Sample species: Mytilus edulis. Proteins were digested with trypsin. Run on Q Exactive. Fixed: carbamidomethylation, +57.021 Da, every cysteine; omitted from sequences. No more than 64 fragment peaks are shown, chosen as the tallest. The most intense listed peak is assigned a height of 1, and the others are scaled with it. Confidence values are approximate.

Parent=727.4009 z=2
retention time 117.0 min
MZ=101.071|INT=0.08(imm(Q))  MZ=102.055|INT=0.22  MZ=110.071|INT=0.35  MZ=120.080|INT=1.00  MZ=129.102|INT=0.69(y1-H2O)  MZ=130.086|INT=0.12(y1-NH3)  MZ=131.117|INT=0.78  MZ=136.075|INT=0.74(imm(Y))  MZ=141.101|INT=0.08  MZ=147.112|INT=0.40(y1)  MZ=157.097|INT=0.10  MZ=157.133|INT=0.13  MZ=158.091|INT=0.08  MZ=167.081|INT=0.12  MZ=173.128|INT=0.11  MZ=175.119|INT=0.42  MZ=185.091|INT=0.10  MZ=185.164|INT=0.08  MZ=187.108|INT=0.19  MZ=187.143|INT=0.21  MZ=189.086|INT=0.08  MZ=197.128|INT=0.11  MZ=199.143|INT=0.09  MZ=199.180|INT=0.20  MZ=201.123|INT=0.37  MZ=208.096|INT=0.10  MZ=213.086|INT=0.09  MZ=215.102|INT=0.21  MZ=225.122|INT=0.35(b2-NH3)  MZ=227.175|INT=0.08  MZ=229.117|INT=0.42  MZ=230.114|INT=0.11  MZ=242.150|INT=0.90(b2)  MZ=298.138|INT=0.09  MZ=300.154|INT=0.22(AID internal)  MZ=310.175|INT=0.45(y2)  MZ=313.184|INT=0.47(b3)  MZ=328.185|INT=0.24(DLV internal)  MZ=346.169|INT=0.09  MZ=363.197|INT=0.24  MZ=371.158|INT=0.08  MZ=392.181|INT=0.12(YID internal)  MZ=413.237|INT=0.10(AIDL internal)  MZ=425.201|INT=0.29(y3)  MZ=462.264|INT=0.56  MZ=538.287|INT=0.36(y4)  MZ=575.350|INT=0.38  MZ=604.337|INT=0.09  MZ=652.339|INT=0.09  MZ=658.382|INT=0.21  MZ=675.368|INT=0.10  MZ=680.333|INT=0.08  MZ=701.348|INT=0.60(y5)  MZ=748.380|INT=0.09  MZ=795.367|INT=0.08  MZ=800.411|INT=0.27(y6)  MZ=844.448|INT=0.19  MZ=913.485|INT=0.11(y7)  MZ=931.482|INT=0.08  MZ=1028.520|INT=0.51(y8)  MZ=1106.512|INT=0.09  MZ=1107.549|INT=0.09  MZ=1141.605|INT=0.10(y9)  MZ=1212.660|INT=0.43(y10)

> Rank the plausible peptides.
LQAIDLVYIDYK
Confidence: firm

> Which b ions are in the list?
b2 and b3.

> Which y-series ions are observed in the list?
y1, y2, y3, y4, y5, y6, y7, y8, y9 and y10.

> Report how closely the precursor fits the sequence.
The error is +0.6 ppm relative to the theoretical m/z of 727.4005.